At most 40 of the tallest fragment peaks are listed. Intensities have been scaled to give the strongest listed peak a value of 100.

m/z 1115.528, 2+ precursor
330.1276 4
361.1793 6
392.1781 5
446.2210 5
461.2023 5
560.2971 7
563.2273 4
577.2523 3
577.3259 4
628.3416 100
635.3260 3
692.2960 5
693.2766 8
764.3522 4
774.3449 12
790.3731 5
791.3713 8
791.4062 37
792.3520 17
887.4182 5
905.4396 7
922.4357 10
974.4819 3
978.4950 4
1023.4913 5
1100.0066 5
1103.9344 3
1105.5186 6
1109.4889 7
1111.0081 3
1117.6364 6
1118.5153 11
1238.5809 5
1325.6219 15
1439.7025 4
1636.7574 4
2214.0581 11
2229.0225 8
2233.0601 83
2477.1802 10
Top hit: DLYANN[Deamidated]VLSGGTTMYPGIADR isolated at M+1 (prob. 70%); DLYAN[Deamidated]N[Deamidated]VLSGGTTMYPGIADR (prob. 5%); DLYAN[Deamidated]NVLSGGTTMYPGIADR isolated at M+1 (prob. 5%); anything else (prob. 20%)
Either deamidation, or the instrument picked a heavier isotope.
Observed mass: 2229.041 Da (M+1 peak)
Assignments (best match): y3 at 361.1793, b3 at 392.1781, b5 at 577.2523, y6 at 628.3416, b6 at 692.2960, b7-17 at 774.3449, b7 at 791.3713, y7 at 791.4062, b8-17 at 887.4182, y8 at 922.4357, y9 at 1023.4913, b11 at 1105.5186, y12 at 1238.5809, y13 at 1325.6219

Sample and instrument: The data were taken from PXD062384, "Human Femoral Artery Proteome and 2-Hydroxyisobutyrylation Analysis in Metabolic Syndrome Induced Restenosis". The sample was prepared from Homo sapiens. The protease used was trypsin. Spectrometer: timsTOF Pro. Fragment peaks have been charge-reduced to 1+ wherever their charge could be determined.